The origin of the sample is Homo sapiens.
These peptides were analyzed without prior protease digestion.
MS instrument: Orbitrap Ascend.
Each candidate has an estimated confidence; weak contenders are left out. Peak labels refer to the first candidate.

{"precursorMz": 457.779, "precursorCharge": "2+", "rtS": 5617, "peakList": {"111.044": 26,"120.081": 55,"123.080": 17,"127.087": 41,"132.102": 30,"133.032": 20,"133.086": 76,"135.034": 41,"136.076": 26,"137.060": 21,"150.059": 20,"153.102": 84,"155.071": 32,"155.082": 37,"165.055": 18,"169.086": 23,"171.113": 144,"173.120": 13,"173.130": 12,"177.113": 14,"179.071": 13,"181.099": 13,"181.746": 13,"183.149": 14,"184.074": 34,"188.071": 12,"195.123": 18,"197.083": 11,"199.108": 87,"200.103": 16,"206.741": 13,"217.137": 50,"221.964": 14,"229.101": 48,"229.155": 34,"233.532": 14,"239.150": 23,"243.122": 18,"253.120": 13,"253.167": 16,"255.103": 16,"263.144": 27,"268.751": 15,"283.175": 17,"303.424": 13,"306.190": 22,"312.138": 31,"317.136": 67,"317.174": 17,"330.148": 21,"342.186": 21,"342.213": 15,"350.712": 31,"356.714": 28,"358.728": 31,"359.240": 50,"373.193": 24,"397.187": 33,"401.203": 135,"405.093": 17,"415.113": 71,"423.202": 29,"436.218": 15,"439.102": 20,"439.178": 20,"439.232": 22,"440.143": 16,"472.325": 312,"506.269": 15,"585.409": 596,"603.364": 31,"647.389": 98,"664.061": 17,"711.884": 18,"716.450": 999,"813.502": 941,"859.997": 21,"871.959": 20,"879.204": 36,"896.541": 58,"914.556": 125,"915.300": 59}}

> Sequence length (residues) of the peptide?
It has 8 residues.

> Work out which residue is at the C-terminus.
Leucine or isoleucine, written L/I.

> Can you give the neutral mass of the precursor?
913.543 Da, i.e. (m/z − 1.00728) × 2.

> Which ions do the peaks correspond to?
132.102: y1 +L, 359.240: y3 +RA, 472.325: y4 +L, 585.409: y5 +L, 716.450: y6 +M, 358.728: y6²⁺, 813.502: y7 +P, 199.108: b2 +TP, 330.148: b3 +M, 356.714: b6²⁺ +LLR, 342.213: y3-NH3, 181.099: b2-H2O, 312.138: b3-H2O, 171.113: a2, 914.556: p, 229.101: int(PM), 342.186: int(PML)

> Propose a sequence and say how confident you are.
TPMLLRAL (prob. 0.99)

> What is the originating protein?
NADH dehydrogenase [ubiquinone] iron-sulfur protein 8, mitochondrial (NDUFS8, O00217), residues 6 to 13.